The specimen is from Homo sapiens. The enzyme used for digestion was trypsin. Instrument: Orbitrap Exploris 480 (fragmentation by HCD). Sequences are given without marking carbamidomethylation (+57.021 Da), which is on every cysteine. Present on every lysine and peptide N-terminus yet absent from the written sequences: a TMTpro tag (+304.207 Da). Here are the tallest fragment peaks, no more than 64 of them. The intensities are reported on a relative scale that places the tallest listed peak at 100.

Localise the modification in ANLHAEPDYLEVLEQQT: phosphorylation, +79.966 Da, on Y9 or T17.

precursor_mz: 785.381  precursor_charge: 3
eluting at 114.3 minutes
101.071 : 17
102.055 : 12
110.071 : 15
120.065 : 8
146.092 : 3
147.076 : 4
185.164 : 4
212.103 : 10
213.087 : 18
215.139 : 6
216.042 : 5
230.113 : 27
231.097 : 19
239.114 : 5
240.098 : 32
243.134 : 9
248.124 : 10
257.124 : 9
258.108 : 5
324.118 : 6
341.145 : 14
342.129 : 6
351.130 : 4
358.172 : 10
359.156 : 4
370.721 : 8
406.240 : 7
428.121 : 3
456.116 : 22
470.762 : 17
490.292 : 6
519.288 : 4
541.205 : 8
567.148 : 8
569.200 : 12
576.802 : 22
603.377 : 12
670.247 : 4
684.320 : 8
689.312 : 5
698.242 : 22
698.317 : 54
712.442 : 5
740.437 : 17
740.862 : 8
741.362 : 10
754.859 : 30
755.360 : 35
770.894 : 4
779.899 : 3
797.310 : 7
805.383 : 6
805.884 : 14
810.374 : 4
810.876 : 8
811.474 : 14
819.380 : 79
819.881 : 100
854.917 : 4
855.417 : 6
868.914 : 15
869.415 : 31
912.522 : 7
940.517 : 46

It is on Y9, making the peptide ANLHAEPDY(ph)LEVLEQQT. A fit to b9²⁺ at 698.317, b10²⁺ at 754.859 and b11²⁺ at 819.380 is obtained with Y9 and not with T17.

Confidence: 0.99
Interpreted peaks: 101.071: immonium Q | 102.055: y1-H2O | 110.071: immonium H | 120.065: y1 | 213.087: int. PD | 215.139: int. LE-CO | 216.042: immonium Y(ph) | 230.113: y2-H2O | 231.097: y2-NH3 | 240.098: int. EQ-H2O | 243.134: int. LE | 248.124: y2 | 257.124: int. QQ | 258.108: int. EQ | 324.118: int. EPD-H2O | 342.129: int. EPD | 358.172: y3-H2O | 359.156: y3-NH3 | 370.721: b4²⁺ | 406.240: b5²⁺ | 456.116: int. PDY(ph) | 470.762: b6²⁺ | 490.292: b2 | 519.288: b7²⁺ | 569.200: int. PDY(ph)L | 576.802: b8²⁺ | 603.377: b3 | 689.312: b9-H2O²⁺ | 698.242: int. PDY(ph)LE | 698.317: b9²⁺ | 712.442: a4 | 740.437: b4 | 754.859: b10²⁺ | 755.360: b10²⁺ 13C | 797.310: int. PDY(ph)LEV | 810.374: b11-H2O²⁺ | 810.876: b11-H2O²⁺ 13C | 811.474: b5 | 819.380: b11²⁺ | 819.881: b11²⁺ 13C | 868.914: b12²⁺ | 869.415: b12²⁺ 13C | 912.522: a6 | 940.517: b6